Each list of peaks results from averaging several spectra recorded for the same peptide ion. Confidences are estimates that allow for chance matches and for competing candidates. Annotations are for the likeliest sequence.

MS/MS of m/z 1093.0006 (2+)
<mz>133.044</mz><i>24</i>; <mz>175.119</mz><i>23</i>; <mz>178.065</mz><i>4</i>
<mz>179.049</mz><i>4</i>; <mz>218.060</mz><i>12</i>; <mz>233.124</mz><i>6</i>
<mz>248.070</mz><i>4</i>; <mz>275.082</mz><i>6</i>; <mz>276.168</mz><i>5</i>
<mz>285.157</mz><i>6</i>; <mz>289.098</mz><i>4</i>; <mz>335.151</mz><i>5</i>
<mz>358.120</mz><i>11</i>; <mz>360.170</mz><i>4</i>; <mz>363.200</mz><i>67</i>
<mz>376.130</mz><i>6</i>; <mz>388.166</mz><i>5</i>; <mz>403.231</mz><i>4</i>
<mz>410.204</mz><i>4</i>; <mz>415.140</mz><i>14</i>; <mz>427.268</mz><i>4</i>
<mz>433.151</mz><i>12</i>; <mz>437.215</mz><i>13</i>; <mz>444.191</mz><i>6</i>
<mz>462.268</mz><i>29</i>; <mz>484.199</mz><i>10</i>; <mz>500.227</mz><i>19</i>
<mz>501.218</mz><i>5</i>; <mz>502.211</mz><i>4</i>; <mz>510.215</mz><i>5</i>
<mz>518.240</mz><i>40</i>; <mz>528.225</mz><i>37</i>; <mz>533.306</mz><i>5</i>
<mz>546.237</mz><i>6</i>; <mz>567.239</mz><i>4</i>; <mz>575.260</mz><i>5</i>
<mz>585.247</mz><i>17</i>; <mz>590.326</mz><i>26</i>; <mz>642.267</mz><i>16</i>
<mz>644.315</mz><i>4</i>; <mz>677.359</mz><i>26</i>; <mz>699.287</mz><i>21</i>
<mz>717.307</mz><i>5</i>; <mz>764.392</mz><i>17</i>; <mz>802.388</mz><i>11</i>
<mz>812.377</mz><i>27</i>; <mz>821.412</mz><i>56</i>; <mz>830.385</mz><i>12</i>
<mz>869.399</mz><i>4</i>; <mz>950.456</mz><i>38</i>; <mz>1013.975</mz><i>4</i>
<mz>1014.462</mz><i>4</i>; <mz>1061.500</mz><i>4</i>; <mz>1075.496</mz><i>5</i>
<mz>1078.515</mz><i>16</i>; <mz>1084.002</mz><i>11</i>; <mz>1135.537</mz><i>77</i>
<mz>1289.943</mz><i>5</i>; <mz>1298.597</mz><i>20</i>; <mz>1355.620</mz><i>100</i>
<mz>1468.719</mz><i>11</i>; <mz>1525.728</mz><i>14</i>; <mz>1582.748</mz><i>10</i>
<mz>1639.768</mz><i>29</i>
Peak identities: 1355.620 (y_14+), 1135.537 (y_12+), 363.200 (y_3+), 821.412 (y_9+), 518.240 (a_6+), 950.456 (y_10+), 528.225 (b_6-H2O+), 1639.768 (y_18+), 462.268 (y_4+), 812.377 (b_10-H2O+), 677.359 (y_7+), 590.326 (y_6+), 133.044 (imm C(cam)), 175.119 (y_1+), 699.287 (b_9-H2O+), 1298.597 (y_13+), 764.392 (y_8+), 585.247 (b_7-H2O+), 1078.515 (y_11+), 642.267 (b_8-H2O+), 415.140 (b_5-H2O+), 1525.728 (y_16+), 433.151 (b_5+), 830.385 (b_10+), 218.060 (internal GC(cam)), 802.388 (a_10+), 358.120 (b_4-H2O+), 1084.002 (precursor-H2O++), 1468.719 (y_15+), 1582.748 (y_17+), 275.082 (internal GC(cam)G), 376.130 (b_4+), 546.237 (b_6+), 285.157 (internal GIGG), 717.307 (b_9+), 276.168 (y_2+), 533.306 (y_5+), 388.166 (internal GC(cam)GI), 1014.462 (y_22++ isotope), 869.399 (b_11-H2O+), 1013.975 (y_22++)
Shortlist:
#1 GTGC(cam)GIGGGIGYGQEGSSGAVSTR: 99%
Elemental formula: C87H141N29O35S
Bond coverage: 21 of 23
Order taken from the database: G1-T2, G3-C4

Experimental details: Sample origin: Homo sapiens. The technique used to fragment the peptides was HCD.